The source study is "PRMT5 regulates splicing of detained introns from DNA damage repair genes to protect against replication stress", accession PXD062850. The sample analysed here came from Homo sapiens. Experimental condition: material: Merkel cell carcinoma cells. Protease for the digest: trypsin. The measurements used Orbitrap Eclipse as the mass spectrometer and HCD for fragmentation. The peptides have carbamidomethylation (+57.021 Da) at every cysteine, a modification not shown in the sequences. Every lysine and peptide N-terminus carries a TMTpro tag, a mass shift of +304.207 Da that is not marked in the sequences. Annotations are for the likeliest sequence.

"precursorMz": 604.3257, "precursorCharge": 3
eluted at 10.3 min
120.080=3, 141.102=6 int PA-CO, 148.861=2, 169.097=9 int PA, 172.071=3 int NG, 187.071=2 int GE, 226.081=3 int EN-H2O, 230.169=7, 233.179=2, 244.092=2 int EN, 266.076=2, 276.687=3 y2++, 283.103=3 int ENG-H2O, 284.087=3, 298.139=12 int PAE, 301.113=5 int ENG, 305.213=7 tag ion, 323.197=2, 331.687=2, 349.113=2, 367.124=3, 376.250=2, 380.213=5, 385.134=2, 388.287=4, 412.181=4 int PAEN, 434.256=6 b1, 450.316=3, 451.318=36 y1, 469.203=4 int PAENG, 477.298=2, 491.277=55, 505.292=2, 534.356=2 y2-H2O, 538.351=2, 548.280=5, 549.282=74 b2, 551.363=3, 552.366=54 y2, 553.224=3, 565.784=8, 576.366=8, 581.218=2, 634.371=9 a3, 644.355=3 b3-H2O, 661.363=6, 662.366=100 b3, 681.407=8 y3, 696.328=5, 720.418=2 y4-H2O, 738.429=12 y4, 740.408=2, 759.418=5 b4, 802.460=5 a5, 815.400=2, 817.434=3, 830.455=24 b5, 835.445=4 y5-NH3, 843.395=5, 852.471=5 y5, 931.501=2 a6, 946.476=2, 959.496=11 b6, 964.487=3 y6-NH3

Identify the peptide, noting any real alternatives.
EDLPAENGETK
Confidence: confident